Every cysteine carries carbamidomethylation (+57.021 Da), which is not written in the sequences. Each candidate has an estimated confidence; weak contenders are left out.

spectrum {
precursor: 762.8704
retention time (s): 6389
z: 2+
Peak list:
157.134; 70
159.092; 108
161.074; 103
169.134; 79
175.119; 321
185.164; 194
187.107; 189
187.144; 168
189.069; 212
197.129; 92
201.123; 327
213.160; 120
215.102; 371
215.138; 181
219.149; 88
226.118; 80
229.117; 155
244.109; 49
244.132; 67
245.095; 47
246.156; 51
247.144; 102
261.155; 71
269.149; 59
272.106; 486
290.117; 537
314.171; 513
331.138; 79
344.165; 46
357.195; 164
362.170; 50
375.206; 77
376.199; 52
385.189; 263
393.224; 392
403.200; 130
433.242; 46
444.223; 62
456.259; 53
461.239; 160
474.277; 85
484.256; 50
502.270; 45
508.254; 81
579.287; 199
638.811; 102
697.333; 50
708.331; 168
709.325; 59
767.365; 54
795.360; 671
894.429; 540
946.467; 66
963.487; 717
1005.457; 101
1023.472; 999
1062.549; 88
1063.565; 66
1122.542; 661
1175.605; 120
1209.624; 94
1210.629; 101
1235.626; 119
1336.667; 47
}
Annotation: 175.119 -> y1 +R, 246.156 -> y2 +A, 393.224 -> y3 +F, 508.254 -> y4 +D, 579.287 -> y5 +A, 708.331 -> y6 +E, 795.360 -> y7 +S, 894.429 -> y8 +V, 1023.472 -> y9 +E, 1122.542 -> y10 +V, 1235.626 -> y11 +L, 1336.667 -> y12 +T, 189.069 -> b2 +GM, 290.117 -> b3 +T, 403.200 -> b4 +L, 502.270 -> b5 +V, 376.199 -> y3-17, 1005.457 -> y9-18, 272.106 -> b3-18, 385.189 -> b4-18, 484.256 -> b5-18, 161.074 -> a2, 375.206 -> a4, 474.277 -> a5, 185.164 -> internal-LV-28, 187.107 -> internal-VS, 187.144 -> internal-TL-28, 197.129 -> internal-TL-18, 201.123 -> internal-VE-28, 213.160 -> internal-LV, 215.138 -> internal-TL, 229.117 -> internal-VE
Match: GMTLVEVSEADFAR
Confidence: 0.99
PTMs: none
Error: -1.8 ppm
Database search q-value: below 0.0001
From protein: TRAP transporter, periplasmic protein (SPO1112, Q5LUE2)
Protein positions: 292-305
Protein's organism: Ruegeria pomeroyi
Order taken from the database: G1-M2

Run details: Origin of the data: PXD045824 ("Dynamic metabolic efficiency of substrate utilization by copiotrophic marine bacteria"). Species listed for the study: Alteromonas macleodii and Ruegeria pomeroyi DSS-3. Sample details: strain: DSS-3; material: cells; medium: acetate. Digest: trypsin. The instrument used was Orbitrap Fusion.